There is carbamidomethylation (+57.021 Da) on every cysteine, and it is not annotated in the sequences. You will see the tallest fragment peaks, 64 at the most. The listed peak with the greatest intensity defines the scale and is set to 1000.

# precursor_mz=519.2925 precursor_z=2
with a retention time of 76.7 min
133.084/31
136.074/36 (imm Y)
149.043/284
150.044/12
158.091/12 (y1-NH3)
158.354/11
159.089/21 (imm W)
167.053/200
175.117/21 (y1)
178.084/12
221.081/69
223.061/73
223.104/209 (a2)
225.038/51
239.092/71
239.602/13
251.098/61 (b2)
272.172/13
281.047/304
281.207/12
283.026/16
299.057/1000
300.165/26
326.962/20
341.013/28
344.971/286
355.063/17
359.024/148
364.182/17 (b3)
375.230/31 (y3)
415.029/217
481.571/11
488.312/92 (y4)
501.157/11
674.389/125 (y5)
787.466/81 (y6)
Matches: {"SYLWILSR": "99%"}
Modified residues: none | Calculated mass: 1036.5706 Da | Mass error: -0.1 ppm | Matched intensity: 19% | Bonds covered: 5 of 7 | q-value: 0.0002

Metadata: The sample comes from Arabidopsis thaliana. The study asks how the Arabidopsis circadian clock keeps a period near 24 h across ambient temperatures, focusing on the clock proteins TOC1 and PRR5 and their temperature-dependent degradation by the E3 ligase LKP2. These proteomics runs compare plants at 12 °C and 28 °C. Digested with trypsin. How were the spectra acquired? On Orbitrap Exploris 480, using HCD.